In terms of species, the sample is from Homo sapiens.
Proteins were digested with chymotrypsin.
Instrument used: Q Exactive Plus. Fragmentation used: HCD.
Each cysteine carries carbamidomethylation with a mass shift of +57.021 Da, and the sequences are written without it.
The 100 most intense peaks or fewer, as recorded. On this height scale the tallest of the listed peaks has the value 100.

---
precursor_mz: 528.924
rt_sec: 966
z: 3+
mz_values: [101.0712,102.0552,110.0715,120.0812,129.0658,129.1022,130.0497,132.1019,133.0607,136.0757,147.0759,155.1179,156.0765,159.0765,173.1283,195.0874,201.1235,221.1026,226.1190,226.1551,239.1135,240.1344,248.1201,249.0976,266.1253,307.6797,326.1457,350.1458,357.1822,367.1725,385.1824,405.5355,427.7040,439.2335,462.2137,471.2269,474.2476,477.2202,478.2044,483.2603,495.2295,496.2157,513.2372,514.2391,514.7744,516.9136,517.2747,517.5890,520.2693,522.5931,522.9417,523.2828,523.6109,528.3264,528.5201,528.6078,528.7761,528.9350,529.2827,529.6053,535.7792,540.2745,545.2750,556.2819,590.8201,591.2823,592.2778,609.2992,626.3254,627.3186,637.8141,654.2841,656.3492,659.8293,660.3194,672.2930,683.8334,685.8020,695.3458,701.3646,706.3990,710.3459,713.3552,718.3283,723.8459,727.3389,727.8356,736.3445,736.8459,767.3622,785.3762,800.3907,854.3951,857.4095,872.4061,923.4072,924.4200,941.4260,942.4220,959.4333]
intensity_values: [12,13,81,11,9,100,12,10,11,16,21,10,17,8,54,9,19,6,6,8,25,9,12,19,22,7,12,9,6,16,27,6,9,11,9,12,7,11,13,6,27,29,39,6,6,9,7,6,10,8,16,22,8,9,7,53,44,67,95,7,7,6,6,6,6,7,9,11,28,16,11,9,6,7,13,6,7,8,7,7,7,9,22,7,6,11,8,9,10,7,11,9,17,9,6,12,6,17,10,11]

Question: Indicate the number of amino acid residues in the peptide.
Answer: It contains 15 residues.

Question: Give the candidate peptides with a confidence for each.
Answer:
- LSTHTSTGSSIQHTQ | near certain

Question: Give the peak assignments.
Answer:
| m/z | ion |
|---|---|
| 147.0759 | y1 |
| 248.1201 | y2 |
| 385.1824 | y3 |
| 513.2372 | y4 |
| 626.3254 | y5 |
| 713.3552 | y6 |
| 357.1822 | y6++ |
| 800.3907 | y7 |
| 857.4095 | y8 |
| 736.3445 | y14++ |
| 201.1235 | b2 |
| 439.2335 | b4 |
| 540.2745 | b5 |
| 627.3186 | b6 |
| 785.3762 | b8 |
| 872.4061 | b9 |
| 959.4333 | b10 |
| 129.0658 | y1-H2O |
| 130.0497 | y1-NH3 |
| 367.1725 | y3-H2O |
| 495.2295 | y4-H2O |
| 496.2157 | y4-NH3 |
| 695.3458 | y6-H2O |
| 727.3389 | y14-H2O++ |
| 609.2992 | b6-H2O |
| 710.3459 | b7-H2O |
| 767.3622 | b8-H2O |
| 854.3951 | b9-H2O |
| 427.7040 | b9-H2O++ |
| 941.4260 | b10-H2O |
| 471.2269 | b10-H2O++ |
| 592.2778 | b12-NH3++ |
| 660.3194 | b13-H2O++ |
| 173.1283 | a2 |
| 159.0765 | TG internal |
| 221.1026 | TH-H2O internal |
| 239.1135 | TH internal |
| 266.1253 | QH internal |
| 326.1457 | STH internal |
| 101.0712 | Q immonium |
| 110.0715 | H immonium |
| 514.2391 | y4 iso1 |
| 727.8356 | y14-H2O++ iso1 |
| 736.8459 | y14++ iso1 |
| 942.4220 | b10-H2O iso1 |

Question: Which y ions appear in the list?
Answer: y1, y2, y3, y4, y5, y6, y7, y8 and y14.